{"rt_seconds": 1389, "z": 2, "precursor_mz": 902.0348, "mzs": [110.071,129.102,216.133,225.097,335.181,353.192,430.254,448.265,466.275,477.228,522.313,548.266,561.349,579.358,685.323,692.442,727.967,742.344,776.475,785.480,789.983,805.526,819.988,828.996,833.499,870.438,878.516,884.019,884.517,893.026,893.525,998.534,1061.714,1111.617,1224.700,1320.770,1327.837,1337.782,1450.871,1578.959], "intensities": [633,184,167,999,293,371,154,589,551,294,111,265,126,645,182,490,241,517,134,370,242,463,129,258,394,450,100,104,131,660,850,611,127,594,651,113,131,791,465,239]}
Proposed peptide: HSKIIIIKKGHAKDSQ [confident]
Modified residues: none | Chemical formula: C80H139N25O22 | Theoretical neutral mass: 1802.0527 Da | Explained intensity: 93% | From protein: Insulin-like growth factor-binding protein 3 (IGFBP3, P17936) | Protein positions: 169-184 | Observed mass: 1802.055 Da
Ion assignments: 225.097 b(2)+, 893.525 precursor-NH3++, 1337.782 y(12)+, 893.026 precursor-H2O++, 1224.700 y(11)+, 579.358 b(5)+, 110.071 Imm-H, 998.534 y(9)+, 1111.617 y(10)+, 448.265 b(4)-H2O+, 466.275 b(4)+, 742.344 y(7)+, 692.442 b(6)+, 1450.871 y(13)+, 805.526 b(7)+, 870.438 y(8)+, 833.499 y(15)++, 353.192 b(3)+, 785.480 b(14)++, 477.228 y(4)+, 335.181 b(3)-H2O+, 548.266 y(5)+, 828.996 b(15)++, 789.983 y(14)++, 727.967 b(13)++, 1578.959 y(14)+, 685.323 y(6)+, 216.133 internal SK, 776.475 b(14)-H2O++, 819.988 b(15)-H2O++, 1061.714 b(9)+, 561.349 b(5)-H2O+

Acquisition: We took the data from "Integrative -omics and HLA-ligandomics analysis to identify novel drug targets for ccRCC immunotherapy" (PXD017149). The sample analysed here came from Homo sapiens. Experimental condition: material: tumor tissue; clinical group: clear cell renal cell carcinoma; extract: HLA class II peptides (Tü39 and L243 immunoprecipitation). No enzymatic digestion preceded the measurement of these peptides. The fragmentation method was HCD, and the measurements were made on LTQ Orbitrap.